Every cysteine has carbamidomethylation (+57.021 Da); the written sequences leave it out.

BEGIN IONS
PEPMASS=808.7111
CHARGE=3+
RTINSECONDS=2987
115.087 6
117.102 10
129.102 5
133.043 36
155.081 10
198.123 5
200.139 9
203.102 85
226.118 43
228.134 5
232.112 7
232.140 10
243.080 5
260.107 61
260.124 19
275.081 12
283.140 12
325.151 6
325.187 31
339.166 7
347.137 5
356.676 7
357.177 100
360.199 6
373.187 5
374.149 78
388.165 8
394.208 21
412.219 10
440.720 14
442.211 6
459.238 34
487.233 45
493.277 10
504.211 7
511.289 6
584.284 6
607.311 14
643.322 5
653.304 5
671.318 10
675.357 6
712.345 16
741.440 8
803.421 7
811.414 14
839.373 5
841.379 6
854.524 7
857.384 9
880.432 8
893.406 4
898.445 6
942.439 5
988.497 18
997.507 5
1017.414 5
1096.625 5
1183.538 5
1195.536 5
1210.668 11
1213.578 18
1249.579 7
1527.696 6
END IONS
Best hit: VCNIPQVSVCPFQK(hex)TM(ox)PGPS (prob. 0.85)
Mods: a hexose on K14 and oxidation on M16 | Elemental formula: C103H166N26O35S3 | Theoretical neutral mass: 2423.1171 Da | Explained intensity: 72% | Neutral mass: 2423.111 Da | Order not shown by the fragments: V1-C2, C10-T15, P19-S20
Identified fragments:
mz,ion
357.177,y4
203.102,y2
374.149,b3
260.107,b2
487.233,b4
226.118,internal PQ
133.043,imm. C(cam)
459.238,a4
325.187,internal NIP
260.124,y3
712.345,b6
811.414,b7
275.081,internal CN
412.219,internal PQVS
671.318,internal PQVSVC
155.081,internal PG
200.139,internal NI-CO
880.432,b8-H2O
388.165,internal CNI
1249.579,y10-H2O
339.166,y4-H2O
504.211,y5
232.112,a2
511.289,internal PQVSV
898.445,b8
584.284,b5
373.187,internal PFQ
347.137,internal SVC
228.134,internal NI
198.123,internal PQ-CO
997.507,b9

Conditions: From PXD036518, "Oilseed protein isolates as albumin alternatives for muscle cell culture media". Recorded for this sample: organism: Brassica napus; material: rapeseed protein isolate; extract: alkaline extraction, acid precipitation, soluble at pH 7.2, ultrafiltration 3 kDa. Proteins were cut into peptides with trypsin. Setup: Orbitrap Exploris 480, HCD.